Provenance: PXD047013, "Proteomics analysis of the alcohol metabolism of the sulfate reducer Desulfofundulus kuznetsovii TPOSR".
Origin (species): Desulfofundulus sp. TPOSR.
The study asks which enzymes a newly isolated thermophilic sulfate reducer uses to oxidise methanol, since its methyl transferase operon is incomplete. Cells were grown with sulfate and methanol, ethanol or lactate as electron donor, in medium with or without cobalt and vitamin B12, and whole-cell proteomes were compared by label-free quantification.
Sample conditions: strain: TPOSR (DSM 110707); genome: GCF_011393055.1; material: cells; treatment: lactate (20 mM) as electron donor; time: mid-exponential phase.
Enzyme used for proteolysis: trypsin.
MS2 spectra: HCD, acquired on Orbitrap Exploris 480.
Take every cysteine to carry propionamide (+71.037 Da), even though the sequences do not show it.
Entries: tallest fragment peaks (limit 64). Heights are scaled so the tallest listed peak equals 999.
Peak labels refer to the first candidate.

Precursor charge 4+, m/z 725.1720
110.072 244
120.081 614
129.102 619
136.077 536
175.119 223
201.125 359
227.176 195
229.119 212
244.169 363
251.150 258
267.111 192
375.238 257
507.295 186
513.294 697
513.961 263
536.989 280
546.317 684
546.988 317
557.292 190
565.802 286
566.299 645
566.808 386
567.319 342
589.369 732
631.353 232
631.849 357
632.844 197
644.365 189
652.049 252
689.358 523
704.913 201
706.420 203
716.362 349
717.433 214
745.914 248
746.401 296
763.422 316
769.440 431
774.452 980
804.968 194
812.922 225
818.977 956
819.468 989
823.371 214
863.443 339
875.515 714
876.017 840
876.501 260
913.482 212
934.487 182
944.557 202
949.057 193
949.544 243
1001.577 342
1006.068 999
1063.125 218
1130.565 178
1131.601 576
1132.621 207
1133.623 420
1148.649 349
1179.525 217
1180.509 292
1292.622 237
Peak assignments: immonium H = 110.072, immonium F = 120.081, y1+ = 175.119, internal LS = 201.125, internal EV = 229.119, b2+ = 251.150, y3+ = 375.238, b14+++ = 513.294, b15+++ = 546.317, y5+ = 589.369, b18+++ = 652.049, b13++ = 704.913, y6+ = 717.433, b14++ = 769.440, y7+ = 774.452, b15++ = 818.977, b16++ = 875.515, b16++ iso1 = 876.017, y9+ = 944.557, b17++ = 949.057, y10+ = 1001.577, b19++ = 1006.068, y11-NH3+ = 1131.601, y11+ = 1148.649
Candidates:
* IHSVRLPGLVAHQEVIFGGLGQTLSIR, probability 0.99
Mods: none | Calculated mass: 2896.6399 Da | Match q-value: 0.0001 | Neutral mass: 2896.659 Da | Order not shown by the fragments: I1-H2, S3-Q13, T23-L24, S25-I26